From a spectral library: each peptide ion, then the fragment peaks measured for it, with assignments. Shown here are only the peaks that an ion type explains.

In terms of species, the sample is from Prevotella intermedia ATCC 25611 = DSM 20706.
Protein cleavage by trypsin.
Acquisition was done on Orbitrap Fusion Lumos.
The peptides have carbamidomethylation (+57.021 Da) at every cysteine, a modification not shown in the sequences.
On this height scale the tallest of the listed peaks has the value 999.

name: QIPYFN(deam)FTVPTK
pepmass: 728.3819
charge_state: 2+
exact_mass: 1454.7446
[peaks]
* (120.080) 52 immonium F
* (129.102) 58 y1-18
* (130.086) 27 y1-17
* (136.075) 31 immonium Y
* (147.113) 82 y1
* (169.133) 85 int VP-28
* (171.113) 41 int PT-28
* (197.128) 354 int VP
* (199.107) 60 int PT
* (214.155) 999 a2
* (224.140) 147 b2-18
* (233.128) 305 int PY-28
* (242.150) 169 b2
* (248.161) 59 y2
* (261.123) 175 int PY
* (345.214) 458 y3
* (408.193) 116 int PYF
* (444.282) 44 y4
* (523.220) 182 int PYFN(deam)
* (607.810) 163 y10^2
* (670.290) 79 int PYFN(deam)F
* (692.399) 51 y6
* (771.336) 80 int PYFN(deam)FT
* (807.429) 107 y7
* (954.495) 231 y8
* (1117.563) 89 y9
* (1214.610) 445 y10
Estimated probability: 99%